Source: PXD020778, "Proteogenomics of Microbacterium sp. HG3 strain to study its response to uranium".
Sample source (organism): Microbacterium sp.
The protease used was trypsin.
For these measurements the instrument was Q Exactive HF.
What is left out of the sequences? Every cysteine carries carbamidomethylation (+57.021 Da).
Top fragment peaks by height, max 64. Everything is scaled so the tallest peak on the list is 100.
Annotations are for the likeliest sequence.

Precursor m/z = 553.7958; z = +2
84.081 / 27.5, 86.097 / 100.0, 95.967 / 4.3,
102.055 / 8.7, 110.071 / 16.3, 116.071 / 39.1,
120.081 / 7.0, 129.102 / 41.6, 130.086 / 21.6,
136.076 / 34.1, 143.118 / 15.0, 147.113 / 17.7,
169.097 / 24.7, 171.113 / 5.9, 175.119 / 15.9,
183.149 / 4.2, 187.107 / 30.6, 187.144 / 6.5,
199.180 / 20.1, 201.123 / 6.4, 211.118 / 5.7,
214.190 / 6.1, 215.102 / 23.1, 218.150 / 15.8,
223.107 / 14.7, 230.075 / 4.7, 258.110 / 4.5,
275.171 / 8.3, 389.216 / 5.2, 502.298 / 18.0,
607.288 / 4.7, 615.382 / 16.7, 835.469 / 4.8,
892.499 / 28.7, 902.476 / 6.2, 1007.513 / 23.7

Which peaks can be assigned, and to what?
147.113: y1 +K, 218.150: y2 +A, 275.171: y3 +G, 389.216: y4 +N, 502.298: y5 +L, 615.382: y6 +I, 835.469: y8 +GY, 1007.513: y10 +DG, 215.102: b2 +VD, 129.102: y1-H2O, 130.086: y1-NH3, 201.123: y2-NH3, 187.107: a2, 230.075: int DGG, 84.081: immonium K-NH3, 86.097: immonium L/I, 136.076: immonium Y

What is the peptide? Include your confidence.
1. VDGGYILNGAK, confident

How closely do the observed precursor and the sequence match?
That is an error of +0.2 ppm, since the calculated m/z is 553.7957.

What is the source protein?
Acyl-CoA dehydrogenase family protein (PWF71_02580, A0AAJ6APV2, Microbacterium maritypicum), residues 149 to 159; it is shared, with other genes numbering 2.

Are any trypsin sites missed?
It has none.

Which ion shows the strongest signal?
The peak at m/z 86.097 belongs to immonium L/I, i.e. the immonium ion of leucine or isoleucine.